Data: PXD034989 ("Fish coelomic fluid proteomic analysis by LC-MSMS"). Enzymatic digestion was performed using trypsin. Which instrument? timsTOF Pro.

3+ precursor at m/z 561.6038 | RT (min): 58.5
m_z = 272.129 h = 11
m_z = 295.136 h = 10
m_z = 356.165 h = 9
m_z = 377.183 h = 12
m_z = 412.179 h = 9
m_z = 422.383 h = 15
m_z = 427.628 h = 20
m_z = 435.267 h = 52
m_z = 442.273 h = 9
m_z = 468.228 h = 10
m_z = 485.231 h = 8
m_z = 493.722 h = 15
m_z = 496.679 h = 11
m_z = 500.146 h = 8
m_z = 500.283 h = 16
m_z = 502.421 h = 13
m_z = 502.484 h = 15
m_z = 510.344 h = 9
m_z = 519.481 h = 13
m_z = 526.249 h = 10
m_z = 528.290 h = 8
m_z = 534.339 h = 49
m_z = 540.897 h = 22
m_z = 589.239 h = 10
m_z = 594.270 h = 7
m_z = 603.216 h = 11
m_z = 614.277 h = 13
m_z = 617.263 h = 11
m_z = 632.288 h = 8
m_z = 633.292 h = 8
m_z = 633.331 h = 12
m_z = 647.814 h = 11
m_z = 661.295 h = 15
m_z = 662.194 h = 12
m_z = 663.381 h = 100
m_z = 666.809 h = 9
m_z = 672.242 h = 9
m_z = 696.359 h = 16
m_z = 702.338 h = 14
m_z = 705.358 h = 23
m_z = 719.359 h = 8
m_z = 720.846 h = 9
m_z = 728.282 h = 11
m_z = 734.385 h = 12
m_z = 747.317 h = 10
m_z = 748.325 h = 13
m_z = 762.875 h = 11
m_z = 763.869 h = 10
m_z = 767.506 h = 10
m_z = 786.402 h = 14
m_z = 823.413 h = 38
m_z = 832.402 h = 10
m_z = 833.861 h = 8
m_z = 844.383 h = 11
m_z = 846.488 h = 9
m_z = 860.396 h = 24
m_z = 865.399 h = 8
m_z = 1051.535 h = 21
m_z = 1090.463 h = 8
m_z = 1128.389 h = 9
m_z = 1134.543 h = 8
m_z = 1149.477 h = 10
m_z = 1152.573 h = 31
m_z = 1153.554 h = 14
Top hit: SADEKTDLC[Carbamidomethyl]EVIFR
Certainty: 0.99
PTMs: carbamidomethylation on C9; Formula: C71H115N19O26S; Calculated monoisotopic mass: 1681.7981 Da; Backbone bonds with an ion: 9 of 13; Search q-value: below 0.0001; Protein match: Zinc finger CCCH domain-containing protein 13-like (LOC113065217, A0A6P6M6S0)
Explained peaks: {"435.267": "y3+", "534.339": "y4+", "614.277": "b6-H2O+", "632.288": "b6+", "663.381": "y5+", "696.359": "y11-H2O++", "705.358": "y11++", "747.317": "b7+", "762.875": "y12++", "823.413": "y6+", "832.402": "a8+", "860.396": "b8+", "1051.535": "y8+", "1134.543": "y9-H2O+", "1149.477": "b10+", "1152.573": "y9+"}